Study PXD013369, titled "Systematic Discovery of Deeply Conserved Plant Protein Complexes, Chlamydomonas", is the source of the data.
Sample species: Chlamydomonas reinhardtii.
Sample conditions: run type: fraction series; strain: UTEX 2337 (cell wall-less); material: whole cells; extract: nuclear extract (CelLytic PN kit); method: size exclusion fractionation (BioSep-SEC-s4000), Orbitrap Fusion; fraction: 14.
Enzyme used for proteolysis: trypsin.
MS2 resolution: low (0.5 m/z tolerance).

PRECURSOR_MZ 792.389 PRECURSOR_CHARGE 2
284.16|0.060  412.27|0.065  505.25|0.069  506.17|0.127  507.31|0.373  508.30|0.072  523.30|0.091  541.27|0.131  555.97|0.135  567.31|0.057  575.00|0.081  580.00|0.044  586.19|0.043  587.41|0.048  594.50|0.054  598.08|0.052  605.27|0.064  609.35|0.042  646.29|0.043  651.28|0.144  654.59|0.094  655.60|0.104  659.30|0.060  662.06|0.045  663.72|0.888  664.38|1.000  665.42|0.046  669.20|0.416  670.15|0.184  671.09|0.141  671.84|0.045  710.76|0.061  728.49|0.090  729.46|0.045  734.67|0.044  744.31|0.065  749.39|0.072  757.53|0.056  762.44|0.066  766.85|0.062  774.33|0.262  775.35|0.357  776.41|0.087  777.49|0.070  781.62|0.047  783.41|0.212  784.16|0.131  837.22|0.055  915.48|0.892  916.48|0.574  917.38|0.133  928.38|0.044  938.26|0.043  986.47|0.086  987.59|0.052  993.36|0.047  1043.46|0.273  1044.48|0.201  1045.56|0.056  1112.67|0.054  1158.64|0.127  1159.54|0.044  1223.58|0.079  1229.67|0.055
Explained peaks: {"646.29": "y8", "915.48": "y11", "986.47": "y12", "1043.46": "y13", "1158.64": "y14", "1229.67": "y15", "663.72": "y16++", "728.49": "y17++", "541.27": "b6", "598.08": "b7", "669.20": "b8", "837.22": "b10", "938.26": "b11", "523.30": "b6-H2O", "651.28": "b8-H2O", "783.41": "prec-H2O++", "670.15": "b8 13C", "916.48": "y11 13C", "987.59": "y12 13C", "1044.48": "y13 13C", "1159.54": "y14 13C"}
Best candidate: AGEPADGAPATAAAASGAK [99%]
Modified residues: none; Chemical formula: C65H106N20O26; Cleavages seen: 9 of 18; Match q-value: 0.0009; Protein match: Uncharacterized protein (CHLRE_13g573450v5, A0A2K3CZU5); Species: Chlamydomonas reinhardtii